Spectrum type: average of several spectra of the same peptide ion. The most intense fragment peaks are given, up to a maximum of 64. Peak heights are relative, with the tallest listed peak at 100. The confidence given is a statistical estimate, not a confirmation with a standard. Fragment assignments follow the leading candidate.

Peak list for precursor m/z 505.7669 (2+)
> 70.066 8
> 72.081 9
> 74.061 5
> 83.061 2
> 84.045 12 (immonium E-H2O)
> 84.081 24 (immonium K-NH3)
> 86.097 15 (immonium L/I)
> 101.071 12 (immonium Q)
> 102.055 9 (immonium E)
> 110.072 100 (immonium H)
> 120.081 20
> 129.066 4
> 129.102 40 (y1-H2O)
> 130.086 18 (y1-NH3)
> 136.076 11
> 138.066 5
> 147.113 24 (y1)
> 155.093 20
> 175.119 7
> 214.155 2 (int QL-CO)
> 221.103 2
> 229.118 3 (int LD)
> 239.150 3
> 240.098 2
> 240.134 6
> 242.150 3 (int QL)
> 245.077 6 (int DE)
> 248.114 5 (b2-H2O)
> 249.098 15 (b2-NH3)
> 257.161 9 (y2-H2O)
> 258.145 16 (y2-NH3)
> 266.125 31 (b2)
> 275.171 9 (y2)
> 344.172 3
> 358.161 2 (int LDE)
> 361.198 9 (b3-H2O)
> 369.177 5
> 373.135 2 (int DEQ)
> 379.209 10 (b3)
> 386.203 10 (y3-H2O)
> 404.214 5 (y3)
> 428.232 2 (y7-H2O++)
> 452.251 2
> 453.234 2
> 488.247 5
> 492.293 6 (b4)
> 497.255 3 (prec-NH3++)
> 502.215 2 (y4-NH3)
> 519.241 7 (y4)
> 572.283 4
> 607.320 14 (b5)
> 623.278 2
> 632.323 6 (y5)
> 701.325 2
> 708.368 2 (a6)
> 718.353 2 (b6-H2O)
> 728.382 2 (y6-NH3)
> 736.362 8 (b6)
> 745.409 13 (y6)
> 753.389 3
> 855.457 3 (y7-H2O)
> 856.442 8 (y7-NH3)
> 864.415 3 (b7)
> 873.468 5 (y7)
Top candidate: HQLLDEQK
Conf.: very strong, 99%
Lower-ranked matches: nothing close
Modified residues: none

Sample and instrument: This one is from Escherichia coli. Fragmentation | HCD.